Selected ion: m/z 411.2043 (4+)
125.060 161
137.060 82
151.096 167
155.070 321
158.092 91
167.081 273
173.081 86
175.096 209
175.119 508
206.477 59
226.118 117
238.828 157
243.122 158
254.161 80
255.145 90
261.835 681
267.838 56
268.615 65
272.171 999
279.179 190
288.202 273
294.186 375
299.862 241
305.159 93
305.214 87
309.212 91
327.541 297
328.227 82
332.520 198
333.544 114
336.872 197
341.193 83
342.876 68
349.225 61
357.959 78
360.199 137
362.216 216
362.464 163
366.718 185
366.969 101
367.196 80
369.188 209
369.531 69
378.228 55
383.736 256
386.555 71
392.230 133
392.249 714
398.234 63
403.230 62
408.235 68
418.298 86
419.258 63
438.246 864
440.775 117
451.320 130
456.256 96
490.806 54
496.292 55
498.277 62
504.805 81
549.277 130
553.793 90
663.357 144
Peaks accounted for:
mz,ion
158.09,y1-NH3
175.12,y1
206.48,b2^3
238.83,b3^3
254.16,y2-H2O
255.15,y2-NH3
268.62,y4^2
272.17,y2
305.21,cleaved tag
309.21,b2^2
341.19,y3-H3PO4
349.23,b3-NH3^2
369.53,b6^3
392.25,b4-H3PO4^2
438.25,y4-H3PO4
440.78,b5-H3PO4^2
504.81,b6-H3PO4^2
553.79,b6^2
663.36,y6-H3PO4
Hits:
1. (tmtpro)-RRPS(ph)PQPS(ph)PR (confidence 99%)
Modified residues: a TMTpro tag on the N-terminus, phosphorylation on S4 and phosphorylation on S8; Precursor mass error: +0.4 ppm; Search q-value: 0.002; Source protein: Serine/arginine repetitive matrix protein 2 (SRRM2, Q9UQ35); Residues: 2699-2708; Organism: Homo sapiens; Observed mass: 1640.788 Da

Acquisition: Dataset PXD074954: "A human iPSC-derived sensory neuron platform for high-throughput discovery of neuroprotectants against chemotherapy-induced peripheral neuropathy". The sample was prepared from Homo sapiens. The study builds a human iPSC-derived sensory neuron model of paclitaxel-induced axon degeneration and screens kinase inhibitors for neuroprotection, identifying STE20 kinases (MAP4K4, MINK1, TNIK) as targets. This dataset holds the 24 high-pH reversed-phase fractions of one TMTpro 18plex phosphoproteome multiplex, in which the compared conditions are mixed within each run. Experimental condition: run type: fraction series; extract: Fe-NTA phosphopeptide enrichment; fraction: 9. Digestion of the proteins employed trypsin. Instrument: Orbitrap Ascend, HCD.